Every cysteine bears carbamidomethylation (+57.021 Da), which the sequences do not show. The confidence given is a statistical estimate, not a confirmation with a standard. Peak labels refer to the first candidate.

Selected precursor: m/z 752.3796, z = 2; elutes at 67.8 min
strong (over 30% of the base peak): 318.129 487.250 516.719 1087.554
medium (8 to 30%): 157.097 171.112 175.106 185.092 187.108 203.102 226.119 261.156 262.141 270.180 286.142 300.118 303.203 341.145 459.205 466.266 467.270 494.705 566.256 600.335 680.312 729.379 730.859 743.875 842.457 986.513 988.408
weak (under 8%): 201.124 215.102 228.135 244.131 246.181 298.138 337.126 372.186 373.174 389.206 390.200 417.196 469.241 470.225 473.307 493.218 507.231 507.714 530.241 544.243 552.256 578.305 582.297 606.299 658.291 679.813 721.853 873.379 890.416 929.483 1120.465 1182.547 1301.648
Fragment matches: 262.141 y(2); 390.200 y(3); 487.250 y(4); 600.335 y(5); 729.379 y(6); 842.457 y(7); 929.483 y(8); 986.513 y(9); 1087.554 y(10); 1301.648 y(12); 203.102 b(2); 318.129 b(3); 417.196 b(4); 244.131 y(2)-H2O; 372.186 y(3)-H2O; 373.174 y(3)-NH3; 469.241 y(4)-H2O; 470.225 y(4)-NH3; 185.092 b(2)-H2O; 300.118 b(3)-H2O; 175.106 a(2); 743.875 precursor-NH3(2+); 187.108 int(DV-CO); 201.124 int(VT); 215.102 int(DV); 226.119 int(PQ); 341.145 int(PQD)
Match: TTDVTGSIELPQDK
Probability correct: 0.99
Formula: C63H106N16O26 | Error: -1.2 ppm | Backbone bonds with an ion: 11 of 13 | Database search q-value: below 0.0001 | Protein's organism: Cupriavidus metallidurans | Order not fixed by the main ion series: D13-K14

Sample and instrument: The biological material was derived from Cupriavidus metallidurans CH34. The sample: medium: Tris-buffered mineral salt medium with sodium gluconate. Enzymatic digestion was performed using trypsin. Precursors were fragmented using HCD; instrument: Orbitrap Exploris 480.